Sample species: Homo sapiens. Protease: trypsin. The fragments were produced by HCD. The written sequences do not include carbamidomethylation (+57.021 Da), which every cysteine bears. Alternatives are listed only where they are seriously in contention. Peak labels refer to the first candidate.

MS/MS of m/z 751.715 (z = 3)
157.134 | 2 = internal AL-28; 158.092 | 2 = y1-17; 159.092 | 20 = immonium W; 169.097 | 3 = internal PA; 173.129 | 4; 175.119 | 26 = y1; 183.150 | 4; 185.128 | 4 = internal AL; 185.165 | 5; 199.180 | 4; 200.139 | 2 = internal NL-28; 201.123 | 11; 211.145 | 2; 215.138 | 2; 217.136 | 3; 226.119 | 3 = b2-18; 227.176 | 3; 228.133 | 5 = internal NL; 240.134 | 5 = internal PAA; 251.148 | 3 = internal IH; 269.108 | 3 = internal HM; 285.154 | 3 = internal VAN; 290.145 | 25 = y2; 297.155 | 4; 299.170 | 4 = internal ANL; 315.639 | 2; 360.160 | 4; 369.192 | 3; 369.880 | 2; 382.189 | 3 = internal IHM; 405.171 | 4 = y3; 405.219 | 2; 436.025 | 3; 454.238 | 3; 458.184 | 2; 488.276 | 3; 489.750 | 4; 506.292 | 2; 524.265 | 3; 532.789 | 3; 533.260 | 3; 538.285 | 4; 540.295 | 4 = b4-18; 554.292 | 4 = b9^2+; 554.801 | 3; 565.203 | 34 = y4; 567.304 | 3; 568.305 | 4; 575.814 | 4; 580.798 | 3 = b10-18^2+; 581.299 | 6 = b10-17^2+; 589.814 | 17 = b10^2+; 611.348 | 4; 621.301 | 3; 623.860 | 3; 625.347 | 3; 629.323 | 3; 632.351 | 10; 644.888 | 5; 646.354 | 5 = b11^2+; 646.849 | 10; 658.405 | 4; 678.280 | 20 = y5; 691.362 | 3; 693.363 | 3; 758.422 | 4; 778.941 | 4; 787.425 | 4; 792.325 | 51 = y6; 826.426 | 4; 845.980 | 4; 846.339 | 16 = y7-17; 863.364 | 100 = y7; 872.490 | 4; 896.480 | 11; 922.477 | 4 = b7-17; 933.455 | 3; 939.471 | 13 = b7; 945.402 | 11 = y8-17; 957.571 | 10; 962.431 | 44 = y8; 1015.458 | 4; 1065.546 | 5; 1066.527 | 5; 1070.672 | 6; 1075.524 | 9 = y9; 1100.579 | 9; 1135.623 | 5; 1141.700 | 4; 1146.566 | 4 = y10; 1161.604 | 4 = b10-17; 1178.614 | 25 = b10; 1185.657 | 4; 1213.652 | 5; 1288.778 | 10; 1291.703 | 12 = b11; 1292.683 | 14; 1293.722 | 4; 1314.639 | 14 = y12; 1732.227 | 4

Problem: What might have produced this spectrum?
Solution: (+43.01)-LSWKIHMPAALVANLCDDR [0.95]

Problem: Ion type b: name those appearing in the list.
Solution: b7, b9, b10 and b11.